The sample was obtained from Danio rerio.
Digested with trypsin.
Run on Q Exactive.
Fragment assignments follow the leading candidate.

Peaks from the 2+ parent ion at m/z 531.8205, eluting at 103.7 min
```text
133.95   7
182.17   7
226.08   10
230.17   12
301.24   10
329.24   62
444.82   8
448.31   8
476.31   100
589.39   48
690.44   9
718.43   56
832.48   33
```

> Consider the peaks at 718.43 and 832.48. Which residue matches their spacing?
That is a gap of 114.05, so it matches asparagine (N) (residue mass 114.04).

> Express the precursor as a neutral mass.
Take the m/z, subtract 1.00728, multiply what remains by 2, and you get 1061.626 Da.

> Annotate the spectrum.
476.31	b2+
329.24	b1+
718.43	b4+
589.39	b3+
832.48	b5+
230.17	tag ion
301.24	a1+
690.44	a4+
448.31	a2+

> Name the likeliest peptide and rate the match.
1. (tmt)-VFLENVI, probability 0.98

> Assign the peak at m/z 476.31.
The signal at m/z 476.31 is annotated b2+: the first 2 residues (VF), charge 1+.

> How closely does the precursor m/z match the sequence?
Calculated m/z: 531.8235; error: -5.6 ppm.

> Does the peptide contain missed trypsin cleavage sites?
Missed sites: 0.